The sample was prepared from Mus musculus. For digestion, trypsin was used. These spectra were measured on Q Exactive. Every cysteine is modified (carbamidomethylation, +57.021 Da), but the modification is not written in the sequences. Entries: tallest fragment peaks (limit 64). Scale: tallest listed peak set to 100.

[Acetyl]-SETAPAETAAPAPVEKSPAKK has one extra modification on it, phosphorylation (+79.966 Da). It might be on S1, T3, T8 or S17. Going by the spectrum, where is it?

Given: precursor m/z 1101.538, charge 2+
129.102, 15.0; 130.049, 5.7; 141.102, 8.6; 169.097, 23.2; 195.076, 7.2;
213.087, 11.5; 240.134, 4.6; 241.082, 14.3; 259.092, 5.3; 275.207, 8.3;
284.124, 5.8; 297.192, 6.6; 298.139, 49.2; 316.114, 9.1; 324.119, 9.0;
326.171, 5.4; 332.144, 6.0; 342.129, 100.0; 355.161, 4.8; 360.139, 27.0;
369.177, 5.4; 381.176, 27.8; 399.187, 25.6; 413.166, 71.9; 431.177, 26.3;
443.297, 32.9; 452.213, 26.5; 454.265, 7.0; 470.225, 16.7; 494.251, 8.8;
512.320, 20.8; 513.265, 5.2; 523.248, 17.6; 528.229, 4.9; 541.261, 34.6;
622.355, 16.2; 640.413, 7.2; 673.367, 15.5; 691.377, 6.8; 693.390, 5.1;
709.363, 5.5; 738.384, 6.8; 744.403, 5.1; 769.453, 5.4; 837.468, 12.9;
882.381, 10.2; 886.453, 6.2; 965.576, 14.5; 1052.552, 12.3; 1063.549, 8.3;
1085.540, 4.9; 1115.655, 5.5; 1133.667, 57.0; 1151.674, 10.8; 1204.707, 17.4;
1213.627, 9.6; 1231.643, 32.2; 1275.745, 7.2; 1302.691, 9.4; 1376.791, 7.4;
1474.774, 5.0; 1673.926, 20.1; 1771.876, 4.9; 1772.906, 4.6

S17 is the modified position, so the peptide reads [Acetyl]-SETAPAETAAPAPVEKS[Phospho]PAKK. Fits S17, not T8: y9 at 1063.549, y11 at 1231.643 and y12 at 1302.691. b3 at 360.139, b4 at 431.177 and y11 at 1231.643 can be matched with the modification on S17, but not with it on T3. Judged by b3 at 360.139, b4 at 431.177 and y11 at 1231.643, the fit is to S17 and not to S1.

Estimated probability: 99%
Ions assigned: b3-H2O = 342.129; b4-H2O = 413.166; y11-H3PO4 = 1133.667; int(PAE) = 298.139; int(PAETAA) = 541.261; y4 = 443.297; y11 = 1231.643; b3 = 360.139; b4 = 431.177; int(ETAP) = 399.187; int(AP) = 169.097; y5-H3PO4 = 512.320; y17-H3PO4 = 1673.926; y12-H3PO4 = 1204.707; int(PAETA) = 470.225; int(PAPVEK) = 622.355; y1-H2O = 129.102; y9-H3PO4 = 965.576; b2-H2O = 241.082; y17-H3PO4++ = 837.468; parent-H3PO4++ = 1052.552; b9-H2O = 882.381; y11-H2O = 1213.627; y12 = 1302.691; int(AP-CO) = 141.102; y9 = 1063.549; y2 = 275.207; y14-H3PO4 = 1376.791; y13-H3PO4 = 1275.745; y6-H3PO4 = 640.413; int(PVEK) = 454.265; y6 = 738.384; int(PAK) = 297.192; y17++ = 886.453; a3 = 332.144; b1 = 130.049; int(APAE) = 369.177; y7-H3PO4 = 769.453; int(PVE) = 326.171; b2 = 259.092; y14 = 1474.774; b5 = 528.229; int(APA) = 240.134